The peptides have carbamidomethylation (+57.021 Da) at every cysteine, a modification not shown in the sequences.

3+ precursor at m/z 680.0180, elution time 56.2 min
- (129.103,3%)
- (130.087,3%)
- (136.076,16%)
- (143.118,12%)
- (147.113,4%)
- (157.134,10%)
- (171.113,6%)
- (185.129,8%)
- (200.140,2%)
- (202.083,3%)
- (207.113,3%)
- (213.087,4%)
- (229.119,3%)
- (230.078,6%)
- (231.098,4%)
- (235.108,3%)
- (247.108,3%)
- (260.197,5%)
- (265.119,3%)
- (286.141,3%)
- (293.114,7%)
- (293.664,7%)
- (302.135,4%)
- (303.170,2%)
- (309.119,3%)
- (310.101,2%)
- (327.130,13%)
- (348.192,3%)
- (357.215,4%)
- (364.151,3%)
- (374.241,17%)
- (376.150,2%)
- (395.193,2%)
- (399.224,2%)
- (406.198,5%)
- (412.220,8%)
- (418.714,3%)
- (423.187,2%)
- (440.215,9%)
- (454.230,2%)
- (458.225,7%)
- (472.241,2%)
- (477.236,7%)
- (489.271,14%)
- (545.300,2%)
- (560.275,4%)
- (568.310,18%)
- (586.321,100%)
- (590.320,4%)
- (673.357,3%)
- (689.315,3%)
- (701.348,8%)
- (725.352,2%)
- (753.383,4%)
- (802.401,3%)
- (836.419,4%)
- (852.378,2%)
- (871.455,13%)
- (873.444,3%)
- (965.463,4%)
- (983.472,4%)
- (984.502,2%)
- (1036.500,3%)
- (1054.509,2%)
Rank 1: LAYELYTEALGIDPN[Deamidated]NIK
Reliability: 95%
Modifications: deamidation on N15
Molecular formula: C93H144N20O31
Calculated mass: 2037.0306 Da
Mass error: +0.8 ppm
Explained intensity: 82%
Bonds covered: 14 of 17
Organism: Homo sapiens
Order not shown by the fragments: L1-A2, T7-E8, G11-I12
Assigned peaks: 129.103 is y1-H2O | 130.087 is y1-NH3 | 136.076 is immonium Y | 143.118 is internal LG-CO | 147.113 is y1 | 157.134 is a2 | 171.113 is internal LG | 185.129 is b2 | 202.083 is internal N[Deamidated]N-CO | 207.113 is internal AY-CO | 213.087 is internal DP | 229.119 is internal ID | 230.078 is internal N[Deamidated]N | 231.098 is internal TE | 235.108 is internal AY | 247.108 is internal YT-H2O | 260.197 is y2 | 265.119 is internal YT | 286.141 is internal GID | 293.114 is internal YE | 293.664 is y5²⁺ | 302.135 is internal TEA | 327.130 is internal PN[Deamidated]N | 348.192 is b3 | 357.215 is y3-NH3 | 364.151 is internal AYE | 374.241 is y3 | 399.224 is internal LGID | 406.198 is internal YEL | 440.215 is internal PN[Deamidated]NI | 472.241 is y4-NH3 | 477.236 is b4 | 489.271 is y4 | 586.321 is y5 | 590.320 is b5 | 701.348 is y6 | 753.383 is b6 | 836.419 is b7-H2O | 871.455 is y8 | 965.463 is b8-H2O | 983.472 is b8 | 1036.500 is b9-H2O | 1054.509 is b9

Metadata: Origin (species): Homo sapiens. Proteolysis: trypsin. Method used for fragmentation: HCD.